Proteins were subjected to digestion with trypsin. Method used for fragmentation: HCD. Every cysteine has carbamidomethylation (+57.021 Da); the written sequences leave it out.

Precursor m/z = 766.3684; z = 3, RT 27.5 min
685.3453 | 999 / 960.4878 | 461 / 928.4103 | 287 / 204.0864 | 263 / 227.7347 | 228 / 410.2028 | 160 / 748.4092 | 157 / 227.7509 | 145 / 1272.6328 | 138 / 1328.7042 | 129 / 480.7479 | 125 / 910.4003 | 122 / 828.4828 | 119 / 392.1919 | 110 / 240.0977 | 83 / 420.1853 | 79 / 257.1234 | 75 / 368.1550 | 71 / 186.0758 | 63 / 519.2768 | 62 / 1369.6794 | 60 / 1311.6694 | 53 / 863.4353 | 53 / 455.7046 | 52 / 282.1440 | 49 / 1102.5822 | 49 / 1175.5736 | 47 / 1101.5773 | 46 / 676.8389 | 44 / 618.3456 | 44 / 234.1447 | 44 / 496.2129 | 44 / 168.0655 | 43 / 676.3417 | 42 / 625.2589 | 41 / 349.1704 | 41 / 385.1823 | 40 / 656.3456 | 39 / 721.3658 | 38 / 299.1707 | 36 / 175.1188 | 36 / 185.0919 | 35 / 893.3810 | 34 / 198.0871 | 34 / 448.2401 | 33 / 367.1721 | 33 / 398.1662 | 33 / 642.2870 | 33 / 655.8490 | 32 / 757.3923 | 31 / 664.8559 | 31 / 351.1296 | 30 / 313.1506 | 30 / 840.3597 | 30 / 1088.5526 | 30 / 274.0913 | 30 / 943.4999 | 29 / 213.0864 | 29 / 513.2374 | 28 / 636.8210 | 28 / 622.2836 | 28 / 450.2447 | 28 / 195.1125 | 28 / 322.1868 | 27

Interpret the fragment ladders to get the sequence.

Charge 3+ and m/z 766.3684 put the neutral mass of the precursor at 2296.083 Da.

y ladder, read from the C-terminal end, beginning with water plus a proton (19.018):
y1 175.1188: +156.1010 = R
y2 322.1868: +147.0680 = F
y3 450.2447: +128.0579 = Q
y(n) 748.4092: +298.1645 = a gap that this step does not resolve
y(n) 863.4353: +115.0261 = D
y(n) 960.4878: +97.0525 = P
y(n) 1088.5526: +128.0648 = Q
y(n) 1175.5736: +87.0210 = S
y(n) 1272.6328: +97.0592 = P
y(n) 1369.6794: +97.0466 = P
Intact peptide (MH+) less the final y ion: 927.41 = a gap that this step does not resolve

For the b series, read from the N-terminus and start from a proton (1.007):
b2 257.1234: +256.1161 = a gap consistent with Q + Q
b3 385.1823: +128.0589 = Q
b4 513.2374: +128.0551 = Q
b5 642.2870: +129.0496 = E
b(n) 928.4103: +286.1233 = a gap that this step does not resolve

Together the steps give [256.1161 Da]QQE[286.1233 Da]PPSQPD[298.1645 Da]QFR, with each open stretch written as its mass.

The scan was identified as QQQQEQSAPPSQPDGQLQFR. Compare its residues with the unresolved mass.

256.1161 Da is QQ, whose residues add up to 256.117.
286.1233 Da is QSA, whose residues add up to 286.128.
298.1645 Da is GQL, whose residues add up to 298.164.
The peptide's calculated mass is 2296.083 Da.

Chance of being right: 99%
Peak identities: y1 175.12, internal-PS 185.09, internal-PP 195.11, internal-PD 213.09, b2-NH3 240.10, b2 257.12, internal-PPS 282.14, internal-GQL 299.17, internal-PSQ 313.15, y2 322.19, b3-H2O 367.17, b3-NH3 368.16, b3 385.18, internal-QPDG 398.17, internal-PPSQ 410.20, y3 450.24, y8(2+) 480.75, b4-NH3 496.21, b4 513.24, internal-PPSQPD 622.28, b5-NH3 625.26, y11(2+) 636.82, b5 642.29, y12-H2O(2+) 676.34, y12-NH3(2+) 676.84, y12(2+) 685.35, y6 748.41, y7 863.44, b8-H2O 910.40, b8 928.41, y8 960.49, y9 1088.55, y10 1175.57, y11 1272.63, y12 1369.68